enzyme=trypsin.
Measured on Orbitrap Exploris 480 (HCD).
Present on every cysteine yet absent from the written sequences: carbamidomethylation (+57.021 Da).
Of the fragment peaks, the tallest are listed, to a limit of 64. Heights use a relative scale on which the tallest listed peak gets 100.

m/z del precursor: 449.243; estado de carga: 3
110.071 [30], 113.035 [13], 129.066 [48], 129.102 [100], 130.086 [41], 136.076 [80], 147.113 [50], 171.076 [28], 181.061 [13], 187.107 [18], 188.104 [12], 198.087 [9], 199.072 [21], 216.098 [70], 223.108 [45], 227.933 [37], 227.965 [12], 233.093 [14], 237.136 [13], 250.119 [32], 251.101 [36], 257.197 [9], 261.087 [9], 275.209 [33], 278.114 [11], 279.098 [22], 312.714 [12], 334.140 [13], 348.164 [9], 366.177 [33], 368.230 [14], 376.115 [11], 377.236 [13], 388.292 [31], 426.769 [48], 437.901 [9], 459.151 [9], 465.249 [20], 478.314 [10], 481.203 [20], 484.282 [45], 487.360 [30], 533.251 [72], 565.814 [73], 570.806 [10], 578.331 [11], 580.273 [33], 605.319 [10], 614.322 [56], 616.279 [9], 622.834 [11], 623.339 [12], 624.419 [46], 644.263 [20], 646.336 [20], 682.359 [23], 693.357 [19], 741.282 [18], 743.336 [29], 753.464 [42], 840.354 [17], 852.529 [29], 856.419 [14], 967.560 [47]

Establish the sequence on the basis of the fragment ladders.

The neutral mass is 1344.707 Da for the 3+ precursor at m/z 449.243.

y ladder, read from the C-terminal end, beginning with water plus a proton (19.018):
y1 147.113: +128.095 = K
y2 275.209: +128.096 = K
y3 388.292: +113.083 = L/I
y4 487.360: +99.068 = V
y5 624.419: +137.059 = H
y6 753.464: +129.045 = E
y7 852.529: +99.065 = V
y8 967.560: +115.031 = D
Last y -> MH+ (whole peptide): 378.15 = unidentified residues

The steps fix {378.15}DVEHVLKK, where a mass stands for residues that they leave open. L stands for leucine or isoleucine, which have the same mass.

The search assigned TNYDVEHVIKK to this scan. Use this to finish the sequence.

378.15 Da is TNY, whose residues add up to 378.154.
Calculated mass 1344.704 Da; observed 1344.707 Da.

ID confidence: very strong
Interpreted peaks:
- y1-H2O+, 129.10
- immonium Y, 136.08
- y9++, 565.81
- b2+, 216.10
- y10-NH3++, 614.32
- y1+, 147.11
- y7++, 426.77
- y8+, 967.56
- y5+, 624.42
- y8++, 484.28
- y6+, 753.46
- y1-NH3+, 130.09
- int(YD-CO), 251.10
- y2+, 275.21
- int(VEH), 366.18
- int(NY-CO), 250.12
- y3+, 388.29
- y4+, 487.36
- immonium H, 110.07
- y7+, 852.53
- int(YD), 279.10
- b2-NH3+, 199.07
- int(DVEH), 481.20
- int(VEHV), 465.25
- y6-H2O++, 368.23
- int(HV), 237.14
- y6++, 377.24
- y10++ 13C, 623.34
- y5++, 312.71
- a2+, 188.10
- y10++, 622.83
- int(NY), 278.11
- int(HVIK), 478.31
- y2-H2O+, 257.20
- b2-H2O+, 198.09
- int(VEH-H2O), 348.16